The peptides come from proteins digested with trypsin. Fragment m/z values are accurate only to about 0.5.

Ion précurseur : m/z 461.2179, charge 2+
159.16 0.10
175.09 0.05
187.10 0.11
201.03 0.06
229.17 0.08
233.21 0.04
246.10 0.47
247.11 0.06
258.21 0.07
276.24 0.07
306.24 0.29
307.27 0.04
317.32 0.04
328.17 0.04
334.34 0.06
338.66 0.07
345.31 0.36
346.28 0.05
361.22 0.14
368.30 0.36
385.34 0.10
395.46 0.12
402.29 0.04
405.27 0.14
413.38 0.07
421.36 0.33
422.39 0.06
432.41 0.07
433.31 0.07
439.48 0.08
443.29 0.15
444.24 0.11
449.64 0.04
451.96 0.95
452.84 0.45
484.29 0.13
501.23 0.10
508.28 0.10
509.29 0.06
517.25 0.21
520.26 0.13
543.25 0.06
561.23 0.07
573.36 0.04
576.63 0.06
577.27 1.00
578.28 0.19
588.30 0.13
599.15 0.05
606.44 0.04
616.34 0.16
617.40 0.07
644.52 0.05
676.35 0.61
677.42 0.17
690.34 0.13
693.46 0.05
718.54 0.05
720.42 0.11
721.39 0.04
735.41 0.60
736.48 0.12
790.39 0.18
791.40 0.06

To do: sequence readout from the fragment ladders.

Neutral mass 920.421 Da (precursor m/z 461.2179, 2+).

y fragments, read from the C-terminus, starting with one water and one proton (19.018):
y1 175.09: +156.07 = R
y2 306.24: +131.15 = M
y3 421.36: +115.12 = D
y4 520.26: +98.90 = V
y5 577.27: +57.01 = G
y6 676.35: +99.08 = V
y7 790.39: +114.04 = N
Final y -> MH+: 131.04 = M

Beginning at a proton (1.007), read the b ions from the N-terminus:
b2 246.10: +245.09 = possibly M + N
b3 345.31: +99.21 = V
b4 402.29: +56.98 = G
b5 501.23: +98.94 = V
b6 616.34: +115.11 = D
Last b ion to MH+ minus water: 287.08 = possibly M + R, or T + W

The assignment is MNVGVDMR, and calculation gives its mass as 920.421 Da.

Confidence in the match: 99%
Interpreted peaks: 577.27: y5+, 451.96: parent-H2O++, 676.35: y6+, 246.10: b2+, 345.31: b3+, 421.36: y3+, 306.24: y2+, 578.28: y5+ isotope, 790.39: y7+, 677.42: y6+ isotope, 616.34: b6+, 484.29: b5-NH3+, 588.30: a6+, 520.26: y4+, 501.23: b5+, 229.17: b2-NH3+, 338.66: y6++, 617.40: b6+ isotope, 791.40: y7+ isotope, 422.39: y3+ isotope, 175.09: y1+, 402.29: b4+, 328.17: b3-NH3+